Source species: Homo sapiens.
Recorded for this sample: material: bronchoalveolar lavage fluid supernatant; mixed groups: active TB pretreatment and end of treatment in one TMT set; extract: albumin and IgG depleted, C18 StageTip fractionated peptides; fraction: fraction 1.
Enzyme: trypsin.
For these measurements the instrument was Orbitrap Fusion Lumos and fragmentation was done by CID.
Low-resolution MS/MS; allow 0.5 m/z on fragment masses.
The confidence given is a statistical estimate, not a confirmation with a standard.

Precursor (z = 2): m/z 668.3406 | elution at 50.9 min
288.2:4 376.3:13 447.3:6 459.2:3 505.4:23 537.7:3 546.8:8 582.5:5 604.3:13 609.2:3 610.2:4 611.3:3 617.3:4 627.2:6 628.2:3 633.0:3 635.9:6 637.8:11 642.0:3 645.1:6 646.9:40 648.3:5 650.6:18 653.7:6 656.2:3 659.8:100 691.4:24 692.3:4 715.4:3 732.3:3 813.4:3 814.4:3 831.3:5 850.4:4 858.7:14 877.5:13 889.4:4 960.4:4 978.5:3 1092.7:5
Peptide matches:
- NEGGTWSVEK(+229.16) (confident, 99%)
PTMs: a TMT 6/10/11-plex tag on K10
Molecular formula: C55[13C]4H91N14[15N]O20
Matched intensity: 61%
Bonds covered: 7 of 9
Species: Homo sapiens
Fragment assignments:
- parent-H2O++, 659.8
- y4, 691.4
- y2, 505.4
- y3, 604.3
- y5, 877.5
- y1, 376.3
- y8++, 546.8
- b6-H2O, 627.2
- b6, 645.1
- y8, 1092.7
- b8, 831.3
- y4 isotope, 692.3
- a6, 617.3
- b7, 732.3
- y6, 978.5
- b8-H2O, 813.4
- b5, 459.2
- b7-NH3, 715.4